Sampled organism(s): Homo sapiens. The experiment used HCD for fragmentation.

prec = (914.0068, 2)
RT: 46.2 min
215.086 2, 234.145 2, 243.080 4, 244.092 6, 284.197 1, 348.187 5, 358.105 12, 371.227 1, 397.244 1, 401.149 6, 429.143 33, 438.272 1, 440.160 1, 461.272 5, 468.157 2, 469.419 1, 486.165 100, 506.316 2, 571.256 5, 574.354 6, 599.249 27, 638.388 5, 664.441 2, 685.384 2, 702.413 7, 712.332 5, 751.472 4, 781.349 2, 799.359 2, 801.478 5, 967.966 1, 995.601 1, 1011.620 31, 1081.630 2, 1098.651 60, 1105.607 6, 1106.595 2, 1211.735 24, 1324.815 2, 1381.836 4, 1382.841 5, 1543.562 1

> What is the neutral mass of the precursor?
1825.999 Da, obtained as 2 × (m/z − 1.00728).

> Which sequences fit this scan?
1. C(cam)VDAGLISPLVQLLNSK, probability 0.99

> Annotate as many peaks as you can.
234.145,y2
244.092,int. DAG
284.197,int. GLI
348.187,y3
371.227,int. GLIS
397.244,int. SPLV
438.272,int. PLVQ
461.272,y4
506.316,y9^2
574.354,y5
664.441,int. PLVQLL
685.384,y6-17
702.413,y6
801.478,y7
1011.620,y9
1081.630,y10-17
1098.651,y10
1211.735,y11
1324.815,y12
1381.836,y13
1382.841,y13 13C

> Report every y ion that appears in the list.
y2, y3, y4, y5, y6, y7, y9, y10, y11, y12 and y13.

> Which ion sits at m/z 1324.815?
m/z: 1324.815 | Ion: y12 | Description: the last 12 residues (LISPLVQLLNSK), charge 1+